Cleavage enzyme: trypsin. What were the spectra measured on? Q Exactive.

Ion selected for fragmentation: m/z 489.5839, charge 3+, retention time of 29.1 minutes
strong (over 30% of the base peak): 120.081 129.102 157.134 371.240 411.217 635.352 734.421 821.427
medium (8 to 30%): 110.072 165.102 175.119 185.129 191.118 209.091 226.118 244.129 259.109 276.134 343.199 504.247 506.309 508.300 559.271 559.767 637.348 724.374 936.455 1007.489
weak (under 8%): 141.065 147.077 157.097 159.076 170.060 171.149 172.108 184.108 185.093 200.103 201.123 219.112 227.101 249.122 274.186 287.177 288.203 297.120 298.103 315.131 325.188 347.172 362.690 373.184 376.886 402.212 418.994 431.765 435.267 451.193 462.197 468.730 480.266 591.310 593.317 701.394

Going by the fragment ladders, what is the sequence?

With a charge of 3+, the precursor at m/z 489.5839 amounts to 1465.730 Da as a neutral molecule.

Beginning at water plus a proton (19.018), read the y ions from the C-terminus:
y1 175.119: +156.101 = R
y2 274.186: +99.067 = V
y3 371.240: +97.054 = P
y4 508.300: +137.060 = H
y5 637.348: +129.048 = E
y6 724.374: +87.026 = S
y7 821.427: +97.053 = P
y8 936.455: +115.028 = D
y9 1007.489: +71.034 = A
The whole peptide (MH+) lies 459.25 above the last y ion, matching residues not identified by this step

Result: [459.25 Da]ADPSEHPVR, incomplete where a mass is shown.

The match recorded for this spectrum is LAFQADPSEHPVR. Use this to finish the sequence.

LAFQ accounts for the 459.25 gap (calc. 459.248).
Whole peptide: calculated 1465.731 Da, measured 1465.730.

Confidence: 0.99
Explained peaks:
110.072  immonium H
120.081  immonium F
157.097  int(PS-CO)
157.134  a2
172.108  int(QA-CO)
175.119  y1
185.093  int(PS)
185.129  b2
191.118  int(AF-CO)
200.103  int(QA)
219.112  int(AF)
274.186  y2
276.134  int(FQ)
315.131  int(QAD)
347.172  int(AFQ)
362.690  y6++
371.240  y3
402.212  y7-H2O++
411.217  y7++
451.193  int(PSEH)
462.197  int(FQAD)
468.730  y8++
504.247  y9++
508.300  y4
559.271  y10-H2O++
559.767  y10-NH3++
637.348  y5
724.374  y6
821.427  y7
936.455  y8
1007.489  y9
Looks chimeric with: DKVEAFIR, 2+, precursor 489.27. Ions: b2 244.129, y2 288.203, b3 343.199, y4 506.309, y5 635.352, y6 734.421